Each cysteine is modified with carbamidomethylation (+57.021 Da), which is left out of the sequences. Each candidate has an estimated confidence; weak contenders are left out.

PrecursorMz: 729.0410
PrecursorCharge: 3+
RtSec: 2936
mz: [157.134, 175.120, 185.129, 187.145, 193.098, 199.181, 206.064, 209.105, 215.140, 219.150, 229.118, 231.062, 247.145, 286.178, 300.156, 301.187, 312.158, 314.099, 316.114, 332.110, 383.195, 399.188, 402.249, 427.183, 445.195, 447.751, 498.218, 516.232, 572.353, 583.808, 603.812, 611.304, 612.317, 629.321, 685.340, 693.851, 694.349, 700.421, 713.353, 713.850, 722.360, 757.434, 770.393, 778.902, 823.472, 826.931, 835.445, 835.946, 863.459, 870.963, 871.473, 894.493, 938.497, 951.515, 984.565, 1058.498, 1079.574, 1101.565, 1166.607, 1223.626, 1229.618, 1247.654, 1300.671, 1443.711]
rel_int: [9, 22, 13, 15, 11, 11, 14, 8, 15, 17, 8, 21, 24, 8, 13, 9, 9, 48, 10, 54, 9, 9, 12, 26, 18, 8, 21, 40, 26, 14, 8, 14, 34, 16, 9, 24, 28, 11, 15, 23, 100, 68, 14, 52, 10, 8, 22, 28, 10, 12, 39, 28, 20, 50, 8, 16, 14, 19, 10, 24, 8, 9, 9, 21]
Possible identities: {"N[Deamidated]DTLALIGYGSQGHGQGLNLR": "almost certain"}
Elemental formula: C93H149N29O32 | Monoisotopic mass: 2184.0923 Da | Bonds covered: 16 of 20 | Protein match: Ketol-acid reductoisomerase, mitochondrial (FUG_LOCUS35183, A0A4E9E472) | Residues: 100-120 | Neutral mass: 2184.101 Da | Stretches of unproven order: N1-D2, G15-Q16, G17-L18, N19-L20
What each peak is: 722.36 [y14^2+], 757.43 [y7], 332.11 [b3], 778.90 [y15^2+], 951.52 [y9], 314.10 [b3-18], 516.23 [b5], 612.32 [y12^2+], 835.95 [y16^2+ isotope], 694.35 [y13^2+ isotope], 894.49 [y8], 572.35 [y5], 427.18 [b4-18], 693.85 [y13^2+], 1223.63 [y12], 713.85 [y14-17^2+], 835.45 [y16^2+], 175.12 [y1], 498.22 [b5-18], 1443.71 [y14], 231.06 [b2], 445.20 [b4], 629.32 [b6], 215.14 [TL internal], 713.35 [y14-18^2+], 187.15 [TL-28 internal], 583.81 [y11^2+], 1079.57 [y10], 611.30 [b6-18], 770.39 [y15-17^2+], 185.13 [LA internal], 870.96 [y17^2+], 402.25 [y3], 1166.61 [y11], 157.13 [LA-28 internal], 685.34 [y13-17^2+], 447.75 [y8^2+], 286.18 [TLA internal], 826.93 [y16-17^2+]

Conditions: The sample comes from Fusarium graminearum. Sample details: extract: stress granule-enriched fraction. Digestion of the proteins employed trypsin. The experiment used Q Exactive as its mass spectrometer.